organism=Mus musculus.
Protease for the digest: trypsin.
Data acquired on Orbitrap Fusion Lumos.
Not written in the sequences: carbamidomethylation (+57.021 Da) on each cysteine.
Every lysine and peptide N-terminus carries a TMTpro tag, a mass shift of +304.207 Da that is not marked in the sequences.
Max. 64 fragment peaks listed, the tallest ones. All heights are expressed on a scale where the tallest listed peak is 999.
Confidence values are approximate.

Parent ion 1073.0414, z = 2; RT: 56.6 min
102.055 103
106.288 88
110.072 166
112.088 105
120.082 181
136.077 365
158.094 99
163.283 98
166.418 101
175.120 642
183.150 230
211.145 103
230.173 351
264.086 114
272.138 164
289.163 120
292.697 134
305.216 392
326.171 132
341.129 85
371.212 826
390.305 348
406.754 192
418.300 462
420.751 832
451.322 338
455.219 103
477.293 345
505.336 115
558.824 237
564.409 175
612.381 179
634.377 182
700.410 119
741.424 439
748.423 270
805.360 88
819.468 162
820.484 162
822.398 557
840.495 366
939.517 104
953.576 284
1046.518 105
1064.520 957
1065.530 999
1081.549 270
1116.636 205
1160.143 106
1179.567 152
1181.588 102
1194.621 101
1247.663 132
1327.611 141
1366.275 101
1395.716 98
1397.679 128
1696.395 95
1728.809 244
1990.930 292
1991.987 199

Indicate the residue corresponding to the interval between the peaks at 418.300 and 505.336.
Measured gap 87.036 versus residue mass 87.032: a match to serine (S).

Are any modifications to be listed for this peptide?
Modifications to report: none.

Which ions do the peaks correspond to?
m/z 1065.530: y9 13C
m/z 1064.520: y9
m/z 175.120: y1
m/z 822.398: y7
m/z 418.300: b1
m/z 305.216: whole tag
m/z 390.305: a1
m/z 1081.549: b7
m/z 748.423: b4
m/z 634.377: b3
m/z 120.082: immonium F
m/z 272.138: y2-NH3
m/z 819.468: b5
m/z 1179.567: y10
m/z 1397.679: y12
m/z 289.163: y2
m/z 505.336: b2
m/z 112.088: immonium R-NH3
m/z 1046.518: y9-H2O
m/z 102.055: immonium E
m/z 1194.621: b8
m/z 158.094: y1-NH3
m/z 805.360: y7-NH3

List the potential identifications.
LSENAFDLEAMSMLNR - 99%

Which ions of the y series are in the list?
y1, y2, y7, y9, y10 and y12.

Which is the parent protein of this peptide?
Protein SON (Son, Q9QX47), residues 2255 to 2270.

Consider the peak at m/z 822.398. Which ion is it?
The ion y7 gives the peak at m/z 822.398; it corresponds to the last 7 residues (AMSMLNR), charge 1+.